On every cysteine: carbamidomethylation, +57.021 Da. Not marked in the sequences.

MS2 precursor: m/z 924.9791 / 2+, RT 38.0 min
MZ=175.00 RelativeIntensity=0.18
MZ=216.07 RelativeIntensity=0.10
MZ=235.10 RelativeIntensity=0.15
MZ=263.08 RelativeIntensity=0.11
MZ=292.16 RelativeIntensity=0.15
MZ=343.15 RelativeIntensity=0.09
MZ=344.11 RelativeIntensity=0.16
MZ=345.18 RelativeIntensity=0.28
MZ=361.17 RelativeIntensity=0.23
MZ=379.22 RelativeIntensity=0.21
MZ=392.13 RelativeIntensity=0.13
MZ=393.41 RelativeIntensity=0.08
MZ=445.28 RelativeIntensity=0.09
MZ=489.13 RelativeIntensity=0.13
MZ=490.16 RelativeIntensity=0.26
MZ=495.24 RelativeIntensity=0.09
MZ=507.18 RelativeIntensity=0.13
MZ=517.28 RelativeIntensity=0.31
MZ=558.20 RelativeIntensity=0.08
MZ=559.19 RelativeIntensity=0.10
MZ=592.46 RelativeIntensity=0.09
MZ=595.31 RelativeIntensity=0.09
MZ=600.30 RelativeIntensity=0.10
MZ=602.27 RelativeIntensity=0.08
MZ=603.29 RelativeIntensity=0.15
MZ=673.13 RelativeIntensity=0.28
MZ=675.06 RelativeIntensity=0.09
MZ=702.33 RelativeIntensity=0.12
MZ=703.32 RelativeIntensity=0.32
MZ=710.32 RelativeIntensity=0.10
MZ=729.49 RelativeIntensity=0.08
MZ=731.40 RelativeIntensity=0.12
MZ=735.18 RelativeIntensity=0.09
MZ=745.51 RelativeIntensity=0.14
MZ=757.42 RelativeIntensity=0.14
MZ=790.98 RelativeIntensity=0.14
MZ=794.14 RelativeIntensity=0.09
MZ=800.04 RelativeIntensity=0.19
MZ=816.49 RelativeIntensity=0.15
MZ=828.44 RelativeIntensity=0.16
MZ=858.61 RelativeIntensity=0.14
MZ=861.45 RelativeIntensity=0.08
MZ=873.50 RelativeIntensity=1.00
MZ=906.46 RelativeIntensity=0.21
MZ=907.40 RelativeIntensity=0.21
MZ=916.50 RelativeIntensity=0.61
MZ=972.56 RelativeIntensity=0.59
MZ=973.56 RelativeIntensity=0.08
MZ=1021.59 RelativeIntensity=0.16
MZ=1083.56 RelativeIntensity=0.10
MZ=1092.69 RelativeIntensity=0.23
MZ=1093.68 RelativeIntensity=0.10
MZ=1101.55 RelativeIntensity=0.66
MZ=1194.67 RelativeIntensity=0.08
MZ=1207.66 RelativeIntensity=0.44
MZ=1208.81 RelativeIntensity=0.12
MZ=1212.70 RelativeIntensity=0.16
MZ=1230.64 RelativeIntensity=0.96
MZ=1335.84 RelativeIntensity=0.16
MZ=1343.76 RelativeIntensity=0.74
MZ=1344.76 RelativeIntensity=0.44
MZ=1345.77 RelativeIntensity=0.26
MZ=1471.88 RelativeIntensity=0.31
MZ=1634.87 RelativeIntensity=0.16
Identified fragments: {"y7": 745.51, "y8 +L": 858.61, "y9 +Y": 1021.59, "y10 +A": 1092.69, "y11 +D": 1207.66, "y12 +H": 1344.76, "y12 2+": 673.13, "y14 2+ +EL": 794.14, "b2 +YV": 263.08, "b3 +E": 392.13, "b6 +LHD": 757.42, "b7 +A": 828.44, "b12-H2O": 1343.76, "a2": 235.10, "y10 13C": 1093.68, "y11 13C": 1208.81, "y12 13C": 1345.77}
Potential peptides:
- YVELHDAYLSVAEALR: 0.99
Mods: none; Calculated mass: 1847.9418 Da; Explained intensity: 28%; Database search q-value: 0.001; Observed mass: 1847.944 Da; Order not fixed by the main ion series: Y1-V2, S10-R16

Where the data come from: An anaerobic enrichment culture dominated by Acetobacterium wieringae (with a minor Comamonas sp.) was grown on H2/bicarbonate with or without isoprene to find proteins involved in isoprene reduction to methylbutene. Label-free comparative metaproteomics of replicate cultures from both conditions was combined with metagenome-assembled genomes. Recorded for this sample: organism: enrichment culture (Acetobacterium wieringae and Comamonas sp.); material: cells; medium: H2/bicarbonate minimal medium; treatment: isoprene; time: 10 days. The enzyme used for digestion was trypsin. MS2 spectra: HCD, acquired on Orbitrap Fusion Lumos. Fragment masses are of low resolution, good to about 0.5 m/z.